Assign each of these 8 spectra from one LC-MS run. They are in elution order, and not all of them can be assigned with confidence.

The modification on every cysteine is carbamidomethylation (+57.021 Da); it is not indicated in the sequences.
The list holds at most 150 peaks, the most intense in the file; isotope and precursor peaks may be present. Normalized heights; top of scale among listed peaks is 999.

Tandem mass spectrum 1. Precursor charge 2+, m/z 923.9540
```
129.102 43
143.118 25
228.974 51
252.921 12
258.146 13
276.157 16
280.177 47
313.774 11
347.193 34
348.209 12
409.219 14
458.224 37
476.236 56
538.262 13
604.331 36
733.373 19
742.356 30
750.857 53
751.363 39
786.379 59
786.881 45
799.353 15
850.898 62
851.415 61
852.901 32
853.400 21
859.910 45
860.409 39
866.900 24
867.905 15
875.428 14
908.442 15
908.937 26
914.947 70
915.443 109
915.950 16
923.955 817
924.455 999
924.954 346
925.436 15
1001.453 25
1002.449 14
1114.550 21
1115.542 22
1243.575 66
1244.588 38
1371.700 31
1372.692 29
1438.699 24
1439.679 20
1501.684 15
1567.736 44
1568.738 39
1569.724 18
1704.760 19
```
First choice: K(me)HEESSSTTLEKEAEK (confidence 0.90)
Intensity explained: 87%
Order not shown by the fragments: none
Peak assignments:
y1-H2O: 129.102
y2-H2O: 258.146
y2: 276.157
b2: 280.177
y3: 347.193
b3: 409.219
y4-H2O: 458.224
y4: 476.236
b4: 538.262
y5: 604.331
y6: 733.373
b13-NH3^2+: 742.356
b13^2+: 750.857
b13^2+ iso1: 751.363
b14^2+: 786.379
b14^2+ iso1: 786.881
b7: 799.353
b15^2+: 850.898
y15^2+: 852.901
y15^2+ iso1: 853.400
parent-H2O^2+: 914.947
parent-NH3^2+: 915.443
parent-NH3^2+ iso1: 915.950
parent^2+: 923.955
parent^2+ iso1: 924.455
parent^2+ iso2: 924.954
b9: 1001.453
b9 iso1: 1002.449
b10: 1114.550
b11: 1243.575
b11 iso1: 1244.588
y13: 1438.699
y14: 1567.736
y14 iso1: 1568.738

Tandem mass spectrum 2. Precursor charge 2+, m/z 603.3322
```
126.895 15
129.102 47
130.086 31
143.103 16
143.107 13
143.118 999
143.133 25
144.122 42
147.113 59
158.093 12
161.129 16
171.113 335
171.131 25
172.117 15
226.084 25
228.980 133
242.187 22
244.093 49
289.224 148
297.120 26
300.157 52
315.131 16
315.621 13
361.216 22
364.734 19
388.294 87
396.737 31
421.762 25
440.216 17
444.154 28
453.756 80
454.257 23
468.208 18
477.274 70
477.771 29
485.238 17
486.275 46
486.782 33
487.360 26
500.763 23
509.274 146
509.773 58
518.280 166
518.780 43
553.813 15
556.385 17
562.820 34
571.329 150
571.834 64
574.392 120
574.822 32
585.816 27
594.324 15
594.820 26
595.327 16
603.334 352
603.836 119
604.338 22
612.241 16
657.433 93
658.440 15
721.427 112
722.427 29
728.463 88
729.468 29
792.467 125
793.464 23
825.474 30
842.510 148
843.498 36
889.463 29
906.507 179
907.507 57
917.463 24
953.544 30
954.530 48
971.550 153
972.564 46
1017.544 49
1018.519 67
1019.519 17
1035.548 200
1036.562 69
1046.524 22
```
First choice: GIENAM(ox)SVVK(me)K (confidence 0.90)
Intensity explained: 80%
Order not shown by the fragments: none
Peak assignments:
y1-H2O: 129.102
y1-NH3: 130.086
a2: 143.118
a2 iso1: 144.122
y1: 147.113
b2: 171.113
b2 iso1: 172.117
int(EN-H2O): 226.084
int(VK(me)): 242.187
int(EN): 244.093
y2: 289.224
int(ENA-H2O): 297.120
b3: 300.157
int(ENA): 315.131
y6^2+: 361.216
y7-CH4SO^2+: 364.734
y3: 388.294
y7^2+: 396.737
y8-CH4SO^2+: 421.762
y8^2+: 453.756
y8^2+ iso1: 454.257
b5-NH3: 468.208
b5: 485.238
y4: 487.360
y9-H2O^2+: 509.274
y9-H2O^2+ iso1: 509.773
y9^2+: 518.280
y9^2+ iso1: 518.780
y5-H2O: 556.385
y5: 574.392
y10^2+: 574.822
parent-H2O^2+: 594.324
parent-NH3^2+: 594.820
parent-NH3^2+ iso1: 595.327
parent^2+: 603.334
parent^2+ iso1: 603.836
parent^2+ iso2: 604.338
y6-CH4SO: 657.433
y6-CH4SO iso1: 658.440
y6: 721.427
y6 iso1: 722.427
y7-CH4SO: 728.463
y7-CH4SO iso1: 729.468
y7: 792.467
y7 iso1: 793.464
y8-CH4SO: 842.510
y8: 906.507
y8 iso1: 907.507
y9-CH4SO: 971.550
y9-H2O: 1017.544
y9-NH3: 1018.519
y9-NH3 iso1: 1019.519
y9: 1035.548

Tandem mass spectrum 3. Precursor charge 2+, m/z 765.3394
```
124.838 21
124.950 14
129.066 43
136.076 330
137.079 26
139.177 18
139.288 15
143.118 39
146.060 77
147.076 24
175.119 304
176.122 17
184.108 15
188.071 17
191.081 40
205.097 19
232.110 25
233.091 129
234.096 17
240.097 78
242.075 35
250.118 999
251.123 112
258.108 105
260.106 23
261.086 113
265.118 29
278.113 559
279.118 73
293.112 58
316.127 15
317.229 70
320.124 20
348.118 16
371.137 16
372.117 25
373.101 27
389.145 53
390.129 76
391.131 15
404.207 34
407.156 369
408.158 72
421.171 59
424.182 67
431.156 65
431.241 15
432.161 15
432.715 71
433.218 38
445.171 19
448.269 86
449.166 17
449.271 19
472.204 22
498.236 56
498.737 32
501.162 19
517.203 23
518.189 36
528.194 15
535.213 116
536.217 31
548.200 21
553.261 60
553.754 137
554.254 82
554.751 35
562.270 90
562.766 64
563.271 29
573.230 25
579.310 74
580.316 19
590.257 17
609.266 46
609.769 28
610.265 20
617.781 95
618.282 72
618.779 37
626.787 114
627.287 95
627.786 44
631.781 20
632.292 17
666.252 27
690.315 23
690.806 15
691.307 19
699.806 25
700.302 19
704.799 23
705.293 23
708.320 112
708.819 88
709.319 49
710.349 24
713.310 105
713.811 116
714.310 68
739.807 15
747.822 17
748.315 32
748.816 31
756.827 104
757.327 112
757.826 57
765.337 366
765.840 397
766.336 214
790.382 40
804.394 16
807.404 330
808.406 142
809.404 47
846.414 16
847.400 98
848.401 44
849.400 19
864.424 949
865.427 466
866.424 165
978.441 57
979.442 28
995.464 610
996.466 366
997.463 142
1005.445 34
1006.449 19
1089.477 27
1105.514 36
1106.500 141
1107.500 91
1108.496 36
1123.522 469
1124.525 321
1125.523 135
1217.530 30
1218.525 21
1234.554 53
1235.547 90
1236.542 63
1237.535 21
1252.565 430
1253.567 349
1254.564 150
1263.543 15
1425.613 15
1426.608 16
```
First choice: NYEQMGPMMMK(me)R (confidence 0.90)
Intensity explained: 86%
Order not shown by the fragments: none
Peak assignments:
immonium Y: 136.076
immonium Y iso1: 137.079
y1: 175.119
y1 iso1: 176.122
int(EQ-H2O): 240.097
a2: 250.118
a2 iso1: 251.123
int(EQ): 258.108
b2-H2O: 260.106
b2-NH3: 261.086
int(YE-CO): 265.118
b2: 278.113
b2 iso1: 279.118
int(YE): 293.112
y2: 317.229
b3-H2O: 389.145
b3-NH3: 390.129
b3-NH3 iso1: 391.131
y6^2+: 404.207
b3: 407.156
b3 iso1: 408.158
int(YEQ): 421.171
y3-NH3: 431.241
y7^2+: 432.715
y7^2+ iso1: 433.218
y3: 448.269
y3 iso1: 449.271
y8^2+: 498.236
y8^2+ iso1: 498.737
b4-H2O: 517.203
b4-NH3: 518.189
b4: 535.213
b4 iso1: 536.217
y9-NH3^2+: 553.754
y9-NH3^2+ iso1: 554.254
y9-NH3^2+ iso2: 554.751
y9^2+: 562.270
y4: 579.310
y4 iso1: 580.316
y10-H2O^2+: 617.781
y10-H2O^2+ iso1: 618.282
y10-H2O^2+ iso2: 618.779
y10^2+: 626.787
y10^2+ iso1: 627.287
y10^2+ iso2: 627.786
b5: 666.252
y11-NH3^2+: 699.806
y11-NH3^2+ iso1: 700.302
y11^2+: 708.320
y11^2+ iso1: 708.819
y11^2+ iso2: 709.319
y5: 710.349
parent-NH3^2+: 756.827
parent-NH3^2+ iso1: 757.327
parent-NH3^2+ iso2: 757.826
parent^2+: 765.337
parent^2+ iso1: 765.840
parent^2+ iso2: 766.336
y6-NH3: 790.382
y6: 807.404
y6 iso1: 808.406
y6 iso2: 809.404
y7-NH3: 847.400
y7-NH3 iso1: 848.401
y7-NH3 iso2: 849.400
y7: 864.424
y7 iso1: 865.427
y7 iso2: 866.424
y8-NH3: 978.441
y8-NH3 iso1: 979.442
y8: 995.464
y8 iso1: 996.466
y8 iso2: 997.463
y9-NH3: 1106.500
y9-NH3 iso1: 1107.500
y9-NH3 iso2: 1108.496
y9: 1123.522
y9 iso1: 1124.525
y9 iso2: 1125.523
y10-H2O: 1234.554
y10-NH3: 1235.547
y10-NH3 iso1: 1236.542
y10-NH3 iso2: 1237.535
y10: 1252.565
y10 iso1: 1253.567
y10 iso2: 1254.564

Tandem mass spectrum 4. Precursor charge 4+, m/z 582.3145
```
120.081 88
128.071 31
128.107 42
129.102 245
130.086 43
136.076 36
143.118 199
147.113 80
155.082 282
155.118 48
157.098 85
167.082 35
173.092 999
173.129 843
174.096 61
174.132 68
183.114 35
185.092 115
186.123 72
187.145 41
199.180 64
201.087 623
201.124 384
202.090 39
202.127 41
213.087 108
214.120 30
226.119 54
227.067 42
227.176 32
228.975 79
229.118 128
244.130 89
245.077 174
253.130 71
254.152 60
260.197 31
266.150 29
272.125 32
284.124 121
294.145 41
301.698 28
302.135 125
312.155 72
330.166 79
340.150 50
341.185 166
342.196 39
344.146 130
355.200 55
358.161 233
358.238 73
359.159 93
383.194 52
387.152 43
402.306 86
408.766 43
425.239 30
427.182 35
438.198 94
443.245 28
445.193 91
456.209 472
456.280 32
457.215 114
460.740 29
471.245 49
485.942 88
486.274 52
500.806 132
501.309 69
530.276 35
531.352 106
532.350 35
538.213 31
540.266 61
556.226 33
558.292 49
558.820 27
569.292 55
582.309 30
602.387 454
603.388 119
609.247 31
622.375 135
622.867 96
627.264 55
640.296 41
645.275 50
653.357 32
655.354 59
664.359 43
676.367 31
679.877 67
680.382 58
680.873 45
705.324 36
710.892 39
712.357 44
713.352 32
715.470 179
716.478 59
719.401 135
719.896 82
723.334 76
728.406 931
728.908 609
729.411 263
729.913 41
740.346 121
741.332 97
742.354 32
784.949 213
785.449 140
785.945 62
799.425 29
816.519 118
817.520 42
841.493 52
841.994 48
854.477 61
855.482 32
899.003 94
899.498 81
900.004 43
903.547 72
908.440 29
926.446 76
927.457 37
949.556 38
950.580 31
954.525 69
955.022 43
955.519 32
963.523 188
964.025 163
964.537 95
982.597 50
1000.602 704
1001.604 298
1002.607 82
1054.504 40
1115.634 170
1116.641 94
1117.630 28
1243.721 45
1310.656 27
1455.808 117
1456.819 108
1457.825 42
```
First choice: AETLEDLLPDKDPSSLAEK(me)LK (confidence 0.40)
Peak assignments:
y1-H2O: 129.102
y1-NH3: 130.086
y1: 147.113
a2: 173.092
a2 iso1: 174.096
b2: 201.087
b2 iso1: 202.090
y2: 260.197
int(PSS): 272.125
b3-H2O: 284.124
y5^2+: 301.698
b3: 302.135
int(LED-H2O): 340.150
int(PDK): 341.185
int(LED): 358.161
y6^2+: 358.238
int(DKD): 359.159
int(DPSS): 387.152
y3: 402.306
int(PDKD): 456.209
int(LAEK(me)): 456.280
int(PDKD) iso1: 457.215
int(LEDL): 471.245
y4: 531.352
y4 iso1: 532.350
y5: 602.387
y5 iso1: 603.388
int(PDKDPS): 640.296
y12-NH3^2+: 664.359
y6: 715.470
y6 iso1: 716.478

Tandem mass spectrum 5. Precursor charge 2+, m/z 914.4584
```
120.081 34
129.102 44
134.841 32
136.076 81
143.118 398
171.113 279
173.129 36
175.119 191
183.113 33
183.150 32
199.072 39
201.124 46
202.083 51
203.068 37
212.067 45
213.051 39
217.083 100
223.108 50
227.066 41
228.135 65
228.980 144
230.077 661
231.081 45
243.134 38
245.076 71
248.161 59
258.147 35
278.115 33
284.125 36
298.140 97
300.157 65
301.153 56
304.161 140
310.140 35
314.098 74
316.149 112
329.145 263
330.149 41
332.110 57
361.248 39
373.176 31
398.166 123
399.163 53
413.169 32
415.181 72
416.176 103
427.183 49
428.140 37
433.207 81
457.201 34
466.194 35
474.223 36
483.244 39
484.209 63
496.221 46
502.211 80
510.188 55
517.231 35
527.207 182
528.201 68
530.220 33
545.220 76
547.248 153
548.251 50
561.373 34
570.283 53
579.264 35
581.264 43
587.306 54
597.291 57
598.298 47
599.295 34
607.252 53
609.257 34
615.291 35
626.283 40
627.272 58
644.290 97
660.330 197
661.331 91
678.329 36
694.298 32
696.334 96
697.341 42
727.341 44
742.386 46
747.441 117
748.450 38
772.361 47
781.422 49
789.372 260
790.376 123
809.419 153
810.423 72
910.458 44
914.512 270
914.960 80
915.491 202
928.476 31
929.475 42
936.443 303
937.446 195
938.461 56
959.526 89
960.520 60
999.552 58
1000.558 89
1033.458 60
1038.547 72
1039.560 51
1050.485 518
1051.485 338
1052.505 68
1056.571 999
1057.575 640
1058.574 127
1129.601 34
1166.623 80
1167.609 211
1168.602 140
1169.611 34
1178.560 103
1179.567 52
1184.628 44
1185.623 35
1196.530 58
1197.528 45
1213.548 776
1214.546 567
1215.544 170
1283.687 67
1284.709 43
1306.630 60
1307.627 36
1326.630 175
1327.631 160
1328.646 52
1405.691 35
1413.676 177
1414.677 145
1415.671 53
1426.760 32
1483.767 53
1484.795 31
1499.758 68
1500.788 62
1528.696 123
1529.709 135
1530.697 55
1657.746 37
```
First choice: NN(deam)VSEVQPPDWSLITK (confidence 0.65) / N(deam)NVSEVQPPDWSLITK (confidence 0.35)
Peak assignments (best match):
y1-H2O: 129.102
a2: 202.083
b2-H2O: 212.067
b2-NH3: 213.051
b2: 230.077
b2 iso1: 231.081
y2: 248.161
int(VSE-H2O): 298.140
a3: 301.153
int(PPD): 310.140
int(VSE): 316.149
b3: 329.145
b3 iso1: 330.149
y3: 361.248
b4-H2O: 398.166
int(PDW): 399.163
b4: 416.176
int(PPDW): 496.221
b5-H2O: 527.207
b5-NH3: 528.201
b5: 545.220
b6-H2O: 626.283
b6: 644.290
int(PPDWSL): 696.334
int(PPDWSL) iso1: 697.341
y6: 747.441
y6 iso1: 748.450
y8: 959.526
y9-H2O: 1038.547
y9: 1056.571
y9 iso1: 1057.575
y9 iso2: 1058.574
y10-H2O: 1166.623
y10-NH3: 1167.609
y10-NH3 iso1: 1168.602
y10-NH3 iso2: 1169.611
y10: 1184.628
y10 iso1: 1185.623
y11: 1283.687
y13: 1499.758

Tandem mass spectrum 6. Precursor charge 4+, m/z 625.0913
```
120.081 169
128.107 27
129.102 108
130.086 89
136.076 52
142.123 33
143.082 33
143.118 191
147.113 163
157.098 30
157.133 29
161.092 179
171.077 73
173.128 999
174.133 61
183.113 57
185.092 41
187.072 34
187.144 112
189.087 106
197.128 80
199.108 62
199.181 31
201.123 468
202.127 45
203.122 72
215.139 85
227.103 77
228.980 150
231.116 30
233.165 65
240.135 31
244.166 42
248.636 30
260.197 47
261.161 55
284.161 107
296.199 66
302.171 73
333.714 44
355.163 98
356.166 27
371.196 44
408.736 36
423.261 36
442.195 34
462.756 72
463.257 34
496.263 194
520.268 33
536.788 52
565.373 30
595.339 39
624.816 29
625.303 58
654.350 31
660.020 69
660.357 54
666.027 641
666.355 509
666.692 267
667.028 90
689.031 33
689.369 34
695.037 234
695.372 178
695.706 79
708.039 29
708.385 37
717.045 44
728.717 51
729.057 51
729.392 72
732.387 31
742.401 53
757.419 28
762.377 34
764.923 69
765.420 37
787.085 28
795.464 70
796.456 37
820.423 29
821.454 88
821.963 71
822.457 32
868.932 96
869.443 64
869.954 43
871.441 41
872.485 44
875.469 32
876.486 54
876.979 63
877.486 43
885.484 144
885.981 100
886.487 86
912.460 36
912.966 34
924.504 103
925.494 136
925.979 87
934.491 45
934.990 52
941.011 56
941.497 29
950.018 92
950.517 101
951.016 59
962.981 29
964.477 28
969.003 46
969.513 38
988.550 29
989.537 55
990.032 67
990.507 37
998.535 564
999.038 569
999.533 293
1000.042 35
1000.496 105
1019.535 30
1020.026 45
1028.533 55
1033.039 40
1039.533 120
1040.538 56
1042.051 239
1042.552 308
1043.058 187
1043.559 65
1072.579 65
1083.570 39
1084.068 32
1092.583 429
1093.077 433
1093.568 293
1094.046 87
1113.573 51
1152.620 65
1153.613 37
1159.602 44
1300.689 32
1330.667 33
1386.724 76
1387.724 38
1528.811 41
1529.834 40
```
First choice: ISITSPEQIK(me)SFLDEETK(me)YLK (confidence 0.90)
Intensity explained: 70%
Order not shown by the fragments: I1-S2, S11-F12
Peak assignments:
immonium F: 120.081
y1-H2O: 129.102
y1-NH3: 130.086
immonium Y: 136.076
y1: 147.113
int(SP-CO): 157.098
int(TS-CO): 161.092
int(TS-H2O): 171.077
a2: 173.128
a2 iso1: 174.133
b2-H2O: 183.113
int(SP): 185.092
int(IT-CO): 187.144
int(TS): 189.087
int(IT-H2O): 197.128
int(PE-CO): 199.108
b2: 201.123
b2 iso1: 202.127
int(IT): 215.139
int(PE): 227.103
int(FL-CO): 233.165
int(TK(me)): 244.166
y2: 260.197
int(FL): 261.161
int(SIT-H2O): 284.161
b3-H2O: 296.199
int(SIT): 302.171
y5^2+: 333.714
int(PEQ): 355.163
int(PEQ) iso1: 356.166
int(EQI): 371.196
y3: 423.261
int(SPEQ): 442.195
y7^2+: 462.756
y7^2+ iso1: 463.257
y8^2+: 520.268
y4: 565.373
y16^3+: 666.027
y17^3+: 695.037
y17^3+ iso1: 695.372
y17^3+ iso2: 695.706
y18^3+: 728.717
y18^3+ iso1: 729.057
y18^3+ iso2: 729.392
y12^2+: 764.923
y12^2+ iso1: 765.420
y6: 795.464
y13^2+: 821.454
y13^2+ iso1: 821.963
y13^2+ iso2: 822.457
y14-H2O^2+: 876.486
y14-NH3^2+: 876.979
y14-NH3^2+ iso1: 877.486
y14^2+: 885.484
y14^2+ iso1: 885.981
y14^2+ iso2: 886.487
y7: 924.504
y15-H2O^2+: 941.011
y15-NH3^2+: 941.497
y15^2+: 950.018
y15^2+ iso1: 950.517
y15^2+ iso2: 951.016
y16-H2O^2+: 989.537
y16-H2O^2+ iso1: 990.032
y16^2+: 998.535
y16^2+ iso1: 999.038
y16^2+ iso2: 999.533
y16^2+ iso3: 1000.042
y17-H2O^2+: 1033.039
y8: 1039.533
y8 iso1: 1040.538
y17^2+: 1042.051
y17^2+ iso1: 1042.552
y17^2+ iso2: 1043.058
y17^2+ iso3: 1043.559
y18-H2O^2+: 1083.570
y18-H2O^2+ iso1: 1084.068
y18^2+: 1092.583
y18^2+ iso1: 1093.077
y9: 1152.620
y11: 1386.724
y11 iso1: 1387.724
y12: 1528.811

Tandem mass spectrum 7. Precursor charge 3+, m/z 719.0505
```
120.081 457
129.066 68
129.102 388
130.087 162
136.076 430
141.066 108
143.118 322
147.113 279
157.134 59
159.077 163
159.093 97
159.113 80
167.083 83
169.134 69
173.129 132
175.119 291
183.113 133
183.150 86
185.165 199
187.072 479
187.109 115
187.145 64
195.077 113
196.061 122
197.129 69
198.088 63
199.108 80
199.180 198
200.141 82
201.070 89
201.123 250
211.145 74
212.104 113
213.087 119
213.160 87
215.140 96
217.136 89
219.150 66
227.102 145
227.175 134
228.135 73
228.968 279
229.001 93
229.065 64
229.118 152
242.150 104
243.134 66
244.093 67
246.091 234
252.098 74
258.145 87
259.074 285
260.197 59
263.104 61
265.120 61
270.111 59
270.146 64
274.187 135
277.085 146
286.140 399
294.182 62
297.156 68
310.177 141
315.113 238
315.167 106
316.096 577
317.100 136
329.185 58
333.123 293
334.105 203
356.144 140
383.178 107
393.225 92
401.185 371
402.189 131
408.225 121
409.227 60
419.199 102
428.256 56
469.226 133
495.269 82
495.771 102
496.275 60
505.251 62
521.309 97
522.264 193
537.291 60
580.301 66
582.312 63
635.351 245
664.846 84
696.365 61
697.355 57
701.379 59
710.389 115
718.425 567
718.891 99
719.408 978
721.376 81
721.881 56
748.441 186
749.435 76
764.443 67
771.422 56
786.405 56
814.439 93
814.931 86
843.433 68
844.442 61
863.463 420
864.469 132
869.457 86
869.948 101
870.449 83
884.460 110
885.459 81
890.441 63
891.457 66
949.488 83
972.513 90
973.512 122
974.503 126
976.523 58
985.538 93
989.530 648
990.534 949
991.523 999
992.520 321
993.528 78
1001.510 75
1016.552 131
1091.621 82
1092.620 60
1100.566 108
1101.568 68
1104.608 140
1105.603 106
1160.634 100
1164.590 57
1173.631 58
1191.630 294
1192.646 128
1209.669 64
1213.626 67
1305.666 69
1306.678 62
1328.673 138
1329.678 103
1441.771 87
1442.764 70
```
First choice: GEVIQSVIDLDTFKDAIYK as its M+1 isotope (confidence 0.99)
Intensity explained: 20%
Order not shown by the fragments: G1-E2, I4-Q5, S6-V7, D9-L10, T12-I17
Peak assignments:
immonium F: 120.081
y1-H2O: 129.102
y1-NH3: 130.087
immonium Y: 136.076
y1: 147.113
a2: 159.077
b2: 187.072
a3: 258.145
b3: 286.140
int(QSV-H2O): 297.156
y2: 310.177
int(QSV): 315.167
int(IQS): 329.185
y11^2+: 664.846
b7-NH3: 696.365
y12^2+: 721.376
y12^2+ iso1: 721.881
y14^2+: 814.439
y15-H2O^2+: 869.457
y15-NH3^2+: 869.948
y15-NH3^2+ iso1: 870.449
y8: 985.538
y9: 1100.566
y9 iso1: 1101.568
y11: 1328.673
y11 iso1: 1329.678
y12: 1441.771
y12 iso1: 1442.764

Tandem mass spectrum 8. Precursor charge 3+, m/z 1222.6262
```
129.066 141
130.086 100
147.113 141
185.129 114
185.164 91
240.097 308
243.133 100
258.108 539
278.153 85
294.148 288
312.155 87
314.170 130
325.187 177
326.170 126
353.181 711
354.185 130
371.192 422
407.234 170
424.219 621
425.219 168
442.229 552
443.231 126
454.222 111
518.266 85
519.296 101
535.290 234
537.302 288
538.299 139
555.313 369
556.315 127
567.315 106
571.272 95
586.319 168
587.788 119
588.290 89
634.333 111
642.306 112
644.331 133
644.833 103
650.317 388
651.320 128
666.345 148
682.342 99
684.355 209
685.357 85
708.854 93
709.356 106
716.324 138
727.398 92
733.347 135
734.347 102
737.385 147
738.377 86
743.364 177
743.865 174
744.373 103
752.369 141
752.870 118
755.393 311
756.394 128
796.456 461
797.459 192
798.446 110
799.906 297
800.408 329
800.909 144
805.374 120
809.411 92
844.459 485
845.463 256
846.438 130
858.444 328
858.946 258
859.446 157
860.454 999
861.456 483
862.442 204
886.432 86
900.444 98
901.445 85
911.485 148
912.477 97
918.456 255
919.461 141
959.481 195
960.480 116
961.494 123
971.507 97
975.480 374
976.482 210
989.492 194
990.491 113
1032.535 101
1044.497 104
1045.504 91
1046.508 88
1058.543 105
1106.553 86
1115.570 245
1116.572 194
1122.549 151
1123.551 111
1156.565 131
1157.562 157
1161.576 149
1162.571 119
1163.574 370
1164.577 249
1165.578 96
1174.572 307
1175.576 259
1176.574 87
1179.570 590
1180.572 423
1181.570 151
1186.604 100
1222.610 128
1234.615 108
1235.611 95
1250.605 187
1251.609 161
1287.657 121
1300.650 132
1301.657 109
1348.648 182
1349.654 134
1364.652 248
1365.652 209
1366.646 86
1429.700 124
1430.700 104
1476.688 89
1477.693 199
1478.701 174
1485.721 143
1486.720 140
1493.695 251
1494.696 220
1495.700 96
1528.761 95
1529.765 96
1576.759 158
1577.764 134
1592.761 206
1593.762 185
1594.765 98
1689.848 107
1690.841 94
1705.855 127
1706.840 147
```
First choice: EQLAIEAYANALESLVMILVENAGFDPIDQLM(ox)K as its M+1 isotope (confidence 0.99)
Intensity explained: 64%
Order not shown by the fragments: E1-Q2, N10-A11, E13-I18, P27-I28
Peak assignments:
int(AG): 129.066
y1-NH3: 130.086
y1: 147.113
int(LA): 185.129
b2-H2O: 240.097
int(IE): 243.133
b2: 258.108
y2: 294.148
int(AIE): 314.170
int(DPI): 326.170
b3-H2O: 353.181
b3-H2O iso1: 354.185
b3: 371.192
y3: 407.234
b4-H2O: 424.219
b4-H2O iso1: 425.219
b4: 442.229
b4 iso1: 443.231
y4-NH3: 518.266
y4: 535.290
b5-H2O: 537.302
b5: 555.313
b5 iso1: 556.315
int(PIDQL): 567.315
y5-CH4SO: 586.319
y5: 650.317
y5 iso1: 651.320
b6-H2O: 666.345
b6: 684.355
b6 iso1: 685.357
a7: 727.398
b7-H2O: 737.385
b7: 755.393
b7 iso1: 756.394
y7-CH4SO: 796.456
y7-CH4SO iso1: 797.459
y7: 860.454
y7 iso1: 861.456
b8-H2O: 900.444
b8-H2O iso1: 901.445
y8-CH4SO: 911.485
b8: 918.456
b8 iso1: 919.461
a9: 961.494
y8: 975.480
y8 iso1: 976.482
b9: 989.492
b9 iso1: 990.491
y10-CH4SO: 1115.570
y10-CH4SO iso1: 1116.572
y9: 1122.549
y9 iso1: 1123.551
b11-H2O: 1156.565
b11-H2O iso1: 1157.562
b11: 1174.572
b11 iso1: 1175.576
b11 iso2: 1176.574
y10: 1179.570
y10 iso1: 1180.572
y10 iso2: 1181.570
y11-CH4SO: 1186.604
y11: 1250.605
y11 iso1: 1251.609
b12: 1287.657
y12-CH4SO: 1300.650
y12-CH4SO iso1: 1301.657
y12: 1364.652
y12 iso1: 1365.652
y12 iso2: 1366.646
y13-CH4SO: 1429.700
y13-CH4SO iso1: 1430.700
b14-H2O: 1485.721
b14-H2O iso1: 1486.720
y13: 1493.695
y13 iso1: 1494.696
y13 iso2: 1495.700
y14-CH4SO: 1528.761
y14-CH4SO iso1: 1529.765
y14: 1592.761
y14 iso1: 1593.762
y14 iso2: 1594.765
y15: 1705.855

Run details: The protease used was trypsin. Mass spectrometer: Orbitrap Exploris 480. Fragmentation method: HCD.